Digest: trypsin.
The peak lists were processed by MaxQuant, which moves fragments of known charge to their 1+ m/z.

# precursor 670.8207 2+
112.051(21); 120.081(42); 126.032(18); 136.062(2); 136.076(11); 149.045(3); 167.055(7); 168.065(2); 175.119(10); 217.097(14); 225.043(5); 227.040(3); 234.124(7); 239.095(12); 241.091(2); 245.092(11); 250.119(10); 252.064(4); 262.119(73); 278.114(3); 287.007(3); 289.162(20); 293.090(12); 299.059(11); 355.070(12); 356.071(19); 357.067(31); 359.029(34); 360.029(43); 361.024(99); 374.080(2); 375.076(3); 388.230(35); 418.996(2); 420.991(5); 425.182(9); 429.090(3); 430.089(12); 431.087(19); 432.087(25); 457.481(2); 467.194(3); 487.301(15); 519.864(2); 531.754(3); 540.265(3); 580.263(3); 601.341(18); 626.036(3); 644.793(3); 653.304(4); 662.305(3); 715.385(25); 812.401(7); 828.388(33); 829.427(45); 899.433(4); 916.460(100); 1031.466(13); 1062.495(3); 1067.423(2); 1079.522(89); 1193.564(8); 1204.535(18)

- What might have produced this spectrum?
  FNYSNNNVVNR [0.99]

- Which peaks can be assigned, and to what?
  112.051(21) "none"; 120.081(42) "immonium F"; 126.032(18) "none"; 136.062(2) "none"; 136.076(11) "immonium Y"; 149.045(3) "none"; 167.055(7) "none"; 168.065(2) "none"; 175.119(10) "y1"; 217.097(14) "none"; 225.043(5) "none"; 227.040(3) "none"; 234.124(7) "a2"; 239.095(12) "none"; 241.091(2) "none"; 245.092(11) "b2-NH3"; 250.119(10) "internal NY-CO"; 252.064(4) "none"; 262.119(73) "b2"; 278.114(3) "internal NY"; 287.007(3) "none"; 289.162(20) "y2"; 293.090(12) "none"; 299.059(11) "none"; 355.070(12) "none"; 356.071(19) "none"; 357.067(31) "none"; 359.029(34) "none"; 360.029(43) "none"; 361.024(99) "none"; 374.080(2) "none"; 375.076(3) "none"; 388.230(35) "y3"; 418.996(2) "none"; 420.991(5) "none"; 425.182(9) "b3"; 429.090(3) "none"; 430.089(12) "none"; 431.087(19) "none"; 432.087(25) "none"; 457.481(2) "none"; 467.194(3) "none"; 487.301(15) "y4"; 519.864(2) "none"; 531.754(3) "y9-NH3++"; 540.265(3) "y9++"; 580.263(3) "none"; 601.341(18) "y5"; 626.036(3) "none"; 644.793(3) "none"; 653.304(4) "none"; 662.305(3) "precursor-NH3++"; 715.385(25) "y6"; 812.401(7) "y7-NH3"; 828.388(33) "none"; 829.427(45) "y7"; 899.433(4) "y8-NH3"; 916.460(100) "y8"; 1031.466(13) "none"; 1062.495(3) "y9-NH3"; 1067.423(2) "none"; 1079.522(89) "y9"; 1193.564(8) "y10"; 1204.535(18) "none"

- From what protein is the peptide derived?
  Calponin-homology (CH) domain-containing protein (A0A913WSB9), residues 311 to 321 (other genes whose proteins hold it: 1).

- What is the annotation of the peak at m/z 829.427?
  You are looking at y7 at m/z 829.427, which corresponds to the last 7 residues (NNNVVNR), charge 1+.

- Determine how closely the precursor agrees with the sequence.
  Error in ppm: 0.0 (calculated m/z 670.8207).

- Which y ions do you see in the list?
  y1, y2, y3, y4, y5, y6, y7, y8, y9 and y10.